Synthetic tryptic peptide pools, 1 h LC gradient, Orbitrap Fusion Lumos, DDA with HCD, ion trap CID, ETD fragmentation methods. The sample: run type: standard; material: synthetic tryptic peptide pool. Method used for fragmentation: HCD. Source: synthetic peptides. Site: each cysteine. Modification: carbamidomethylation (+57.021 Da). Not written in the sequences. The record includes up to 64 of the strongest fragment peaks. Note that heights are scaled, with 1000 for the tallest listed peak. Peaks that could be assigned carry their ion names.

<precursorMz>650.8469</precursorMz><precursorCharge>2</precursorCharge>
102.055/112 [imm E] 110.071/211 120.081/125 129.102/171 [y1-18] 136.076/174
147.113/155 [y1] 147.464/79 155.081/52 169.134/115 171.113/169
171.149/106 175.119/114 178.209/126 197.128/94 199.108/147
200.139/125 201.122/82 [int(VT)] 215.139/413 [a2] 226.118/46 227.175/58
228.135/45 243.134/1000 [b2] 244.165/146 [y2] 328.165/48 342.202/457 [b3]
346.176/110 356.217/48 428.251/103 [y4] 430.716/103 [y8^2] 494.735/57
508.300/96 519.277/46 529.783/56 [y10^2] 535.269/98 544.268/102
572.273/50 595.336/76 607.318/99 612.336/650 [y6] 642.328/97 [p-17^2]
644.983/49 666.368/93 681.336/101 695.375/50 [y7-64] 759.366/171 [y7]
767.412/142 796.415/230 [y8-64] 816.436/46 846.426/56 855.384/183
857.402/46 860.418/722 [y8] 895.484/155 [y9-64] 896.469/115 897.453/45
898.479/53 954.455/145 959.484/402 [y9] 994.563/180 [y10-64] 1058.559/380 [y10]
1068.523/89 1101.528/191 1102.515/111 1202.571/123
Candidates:
  LEVVTM[Oxidation]PSPSPK (prob. 0.99)
Formula: C57H97N13O19S
Mass error: +3.7 ppm
Bond coverage: 8 of 11
Residues whose order the peaks leave open: L1-E2, P7-S8, P9-S10